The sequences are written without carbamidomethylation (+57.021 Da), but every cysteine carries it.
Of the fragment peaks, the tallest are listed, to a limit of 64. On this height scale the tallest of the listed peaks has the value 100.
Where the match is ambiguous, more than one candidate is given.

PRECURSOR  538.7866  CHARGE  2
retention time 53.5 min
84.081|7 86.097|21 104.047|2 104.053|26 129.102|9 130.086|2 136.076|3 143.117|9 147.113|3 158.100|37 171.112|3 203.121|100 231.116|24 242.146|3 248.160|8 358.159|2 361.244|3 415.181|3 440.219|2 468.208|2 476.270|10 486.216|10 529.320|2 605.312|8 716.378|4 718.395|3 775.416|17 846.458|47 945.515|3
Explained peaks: 203.121: a2, 846.458: y8, 104.053: immonium M, 231.116: b2, 86.097: immonium L/I, 775.416: y7, 476.270: y4, 143.117: int. VA-CO, 129.102: y1-H2O, 248.160: y2, 605.312: y5, 84.081: immonium K-NH3, 945.515: y9, 718.395: y6, 147.113: y1, 361.244: y3, 171.112: int. VA, 415.181: int. GLED, 358.159: int. LED, 130.086: y1-NH3
Suggested sequence: MVAGLEDITK
Confidence in the match: secure
Not ruled out: none in contention
Modifications: none | Chemical formula: C46H81N11O16S | Theoretical neutral mass: 1075.5583 Da | Precursor mass error: +0.3 ppm | Explained intensity: 83% | Cleavages seen: 9 of 9 | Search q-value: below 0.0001 | Protein's organism: Streptococcus mutans

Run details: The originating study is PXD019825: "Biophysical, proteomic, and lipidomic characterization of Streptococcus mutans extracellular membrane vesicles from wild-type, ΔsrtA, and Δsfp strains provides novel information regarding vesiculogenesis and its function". This sample is of Streptococcus mutans serotype C origin. Sample conditions: material: cytoplasmic membrane; medium: Terleckyj defined medium; genotype: sfp deletion. Protease for the digest: trypsin. Instrument for these spectra: Q Exactive HF.